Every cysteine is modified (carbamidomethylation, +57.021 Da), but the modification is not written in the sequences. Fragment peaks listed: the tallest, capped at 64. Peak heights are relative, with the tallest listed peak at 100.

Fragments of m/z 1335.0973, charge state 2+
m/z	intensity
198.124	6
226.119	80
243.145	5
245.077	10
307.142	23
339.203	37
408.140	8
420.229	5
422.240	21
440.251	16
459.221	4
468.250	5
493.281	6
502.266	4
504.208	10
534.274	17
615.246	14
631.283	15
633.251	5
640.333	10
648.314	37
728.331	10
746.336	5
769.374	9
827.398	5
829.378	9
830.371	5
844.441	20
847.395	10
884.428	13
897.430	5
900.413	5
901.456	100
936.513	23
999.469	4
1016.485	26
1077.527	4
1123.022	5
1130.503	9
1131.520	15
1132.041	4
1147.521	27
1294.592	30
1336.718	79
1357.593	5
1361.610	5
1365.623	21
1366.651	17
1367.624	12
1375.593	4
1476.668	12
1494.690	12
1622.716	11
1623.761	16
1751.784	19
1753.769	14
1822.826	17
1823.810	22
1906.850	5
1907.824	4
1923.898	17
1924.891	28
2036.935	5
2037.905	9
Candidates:
1) EDYPQLTAEEQAFMDGPVNNLCK [secure]
Molecular formula: C114H173N29O41S2
Share of listed intensity explained: 68%
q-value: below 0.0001
Protein: Acyl-coenzyme A dehydrogenase (B9G79_08260, A0A1Z3N7Y6)
Residues: 127-149
Organism: Bdellovibrio bacteriovorus
Order taken from the database: E1-D2, P4-Q5, E10-Q11, P17-V18, C22-K23
Ions assigned: 198.124 [int PQ-CO], 226.119 [int PQ], 245.077 [b_2], 307.142 [y_2], 339.203 [int PQL], 408.140 [b_3], 420.229 [y_3], 440.251 [int PQLT], 502.266 [int YPQL], 504.208 [int DYPQ], 534.274 [y_4], 615.246 [b_5-H2O], 631.283 [y_5-NH3], 633.251 [b_5], 640.333 [int PQLTAE], 648.314 [y_5], 728.331 [b_6-H2O], 746.336 [b_6], 827.398 [y_7-NH3], 829.378 [b_7-H2O], 830.371 [b_7-NH3], 844.441 [y_7], 847.395 [b_7], 884.428 [y_8-NH3], 900.413 [b_8-H2O], 901.456 [y_8], 999.469 [y_9-NH3], 1016.485 [y_9], 1123.022 [y_20-NH3 2+], 1130.503 [y_10-NH3], 1131.520 [y_20 2+], 1147.521 [y_10], 1294.592 [y_11], 1357.593 [b_12-H2O], 1365.623 [y_12], 1375.593 [b_12], 1476.668 [y_13-NH3], 1622.716 [y_14], 1751.784 [y_15], 1822.826 [y_16], 1906.850 [y_17-NH3], 2036.935 [y_18]

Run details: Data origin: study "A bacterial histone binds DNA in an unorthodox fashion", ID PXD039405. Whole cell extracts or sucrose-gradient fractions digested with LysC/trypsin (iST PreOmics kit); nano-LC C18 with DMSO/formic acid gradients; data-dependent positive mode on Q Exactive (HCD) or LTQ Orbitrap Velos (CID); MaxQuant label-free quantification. Recorded for this sample: organism: Bdellovibrio bacteriovorus; material: cells; extract: whole cell extract; method: Q Exactive, HCD, 120 min gradient. Proteins were cut into peptides with trypsin. The spectra were recorded with HCD fragmentation.